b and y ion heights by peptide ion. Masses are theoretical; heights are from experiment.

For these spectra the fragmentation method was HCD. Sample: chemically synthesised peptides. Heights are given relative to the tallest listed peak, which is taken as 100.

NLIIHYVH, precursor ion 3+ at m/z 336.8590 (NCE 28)
156.077	100 <y1+>,
228.134	63 <b2+>,
255.145	49 <y2+>,
278.137	86 <y4++>,
334.679	42 <y5++>,
341.218	12 <b3+>,
391.221	16 <y6++>,
418.208	60 <y3+>,
555.267	82 <y4+>,
668.352	40 <y5+>

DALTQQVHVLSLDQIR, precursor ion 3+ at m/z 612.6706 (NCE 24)
187.071	25 <b2+>,
300.155	14 <b3+>,
401.203	7 <b4+>,
416.262	3 <y3+>,
496.762	1 <b9++>,
531.289	4 <y4+>,
540.812	7 <y9++>,
590.346	6 <y10++>,
644.373	3 <y5+>,
654.375	8 <y11++>,
718.404	24 <y12++>,
731.405	11 <y6+>,
768.928	100 <y13++>,
825.470	33 <y14++>,
844.489	7 <y7+>,
943.557	3 <y8+>,
1080.616	3 <y9+>

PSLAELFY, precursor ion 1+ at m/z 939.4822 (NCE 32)
182.081	1 <y1+>,
185.092	29 <b2+>,
298.176	59 <b3+>,
329.150	14 <y2+>,
369.213	57 <b4+>,
498.256	100 <b5+>,
611.340	49 <b6+>,
758.408	11 <b7+>

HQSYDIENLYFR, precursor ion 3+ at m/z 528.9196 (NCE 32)
175.119	16 <y1+>,
243.129	3 <y3++>,
266.125	29 <b2+>,
299.671	2 <y4++>,
316.127	3 <b5++>,
322.187	31 <y2+>,
353.157	9 <b3+>,
485.251	69 <y3+>,
516.220	10 <b4+>,
598.335	27 <y4+>,
631.247	100 <b5+>,
712.378	63 <y5+>,
744.331	36 <b6+>,
841.420	24 <y6+>,
873.374	15 <b7+>,
954.504	2 <y7+>,
987.417	14 <b8+>

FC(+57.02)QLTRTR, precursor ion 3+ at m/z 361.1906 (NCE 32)
175.119	12 <y1+>,
267.161	4 <y4++>,
276.167	6 <y2+>,
308.106	2 <b2+>,
323.703	8 <y5++>,
387.733	30 <y6++>,
467.748	100 <y7++>,
533.315	4 <y4+>,
646.399	4 <y5+>

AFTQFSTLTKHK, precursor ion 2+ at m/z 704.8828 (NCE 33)
147.113	26 <y1+>,
219.113	94 <b2+>,
284.172	70 <y2+>,
320.160	33 <b3+>,
412.267	22 <y3+>,
448.219	10 <b4+>,
481.277	6 <y8++>,
513.314	31 <y4+>,
545.306	12 <y9++>,
595.287	10 <b5+>,
595.830	49 <y10++>,
626.398	16 <y5+>,
631.830	4 <b11++>,
669.364	13 <y11++>,
727.446	27 <y6+>,
783.367	2 <b7+>,
814.478	83 <y7+>,
961.547	100 <y8+>,
997.499	2 <b9+>,
1089.605	22 <y9+>,
1190.653	30 <y10+>

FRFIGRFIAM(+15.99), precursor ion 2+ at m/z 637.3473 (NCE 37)
166.053	83 <y1+>,
237.090	33 <y2+>,
304.177	45 <b2+>,
389.230	70 <b6++>,
451.245	9 <b3+>,
462.764	21 <b7++>,
519.306	42 <b8++>,
554.824	45 <b9++>,
564.329	100 <b4+>,
621.351	17 <b5+>,
710.365	17 <y6+>,
970.518	27 <y8+>

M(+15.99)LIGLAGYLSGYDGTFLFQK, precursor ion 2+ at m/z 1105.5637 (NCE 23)
147.113	13 <y1+>,
261.127	12 <b2+>,
275.171	46 <y2+>,
374.211	82 <b3+>,
422.240	56 <y3+>,
431.232	16 <b4+>,
535.324	18 <y4+>,
544.316	57 <b5+>,
615.353	62 <b6+>,
835.438	77 <b8+>,
840.461	26 <y7+>,
918.962	19 <y17++>,
948.522	61 <b9+>,
955.488	60 <y8+>,
975.504	58 <y18++>,
1035.554	54 <b10+>,
1175.573	72 <y10+>,
1262.605	100 <y11+>,
1375.689	54 <y12+>,
1666.811	19 <y15+>

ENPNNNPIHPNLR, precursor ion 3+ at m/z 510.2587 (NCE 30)
175.119	11 <y1+>,
244.093	19 <b2+>,
250.153	8 <y4++>,
288.203	1 <y2+>,
318.682	22 <y5++>,
375.224	3 <y6++>,
402.246	3 <y3+>,
423.751	37 <y7++>,
480.772	14 <y8++>,
499.299	100 <y4+>,
537.794	19 <y9++>,
594.815	33 <y10++>,
636.358	47 <y5+>,
643.342	89 <y11++>,
749.442	5 <y6+>,
846.494	29 <y7+>,
960.537	4 <y8+>,
1074.580	3 <y9+>